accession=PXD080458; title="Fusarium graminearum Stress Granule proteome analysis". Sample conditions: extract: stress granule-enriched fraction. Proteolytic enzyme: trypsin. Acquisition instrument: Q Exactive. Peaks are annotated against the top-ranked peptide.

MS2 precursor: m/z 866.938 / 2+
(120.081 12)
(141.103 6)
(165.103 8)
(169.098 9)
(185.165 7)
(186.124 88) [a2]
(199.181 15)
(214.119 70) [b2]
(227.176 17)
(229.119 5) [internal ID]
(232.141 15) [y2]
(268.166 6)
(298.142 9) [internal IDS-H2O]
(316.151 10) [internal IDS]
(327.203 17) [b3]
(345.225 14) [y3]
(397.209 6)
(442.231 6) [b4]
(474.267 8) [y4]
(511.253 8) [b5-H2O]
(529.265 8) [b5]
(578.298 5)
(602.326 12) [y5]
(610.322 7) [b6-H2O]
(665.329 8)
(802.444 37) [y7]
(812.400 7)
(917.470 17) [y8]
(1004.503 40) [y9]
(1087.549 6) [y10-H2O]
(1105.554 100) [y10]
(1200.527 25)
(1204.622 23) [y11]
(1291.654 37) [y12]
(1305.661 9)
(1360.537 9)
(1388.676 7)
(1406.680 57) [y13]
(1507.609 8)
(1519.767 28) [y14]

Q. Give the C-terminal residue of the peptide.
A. That is arginine (R).

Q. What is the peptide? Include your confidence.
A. NVIDSVTSDSIQELGR, probability 99%

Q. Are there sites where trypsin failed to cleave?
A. Missed cleavages: none.

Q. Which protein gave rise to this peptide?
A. Uncharacterized protein (FUG_LOCUS18743, A0A4U9EYJ6, Gibberella zeae), residues 1180 to 1195.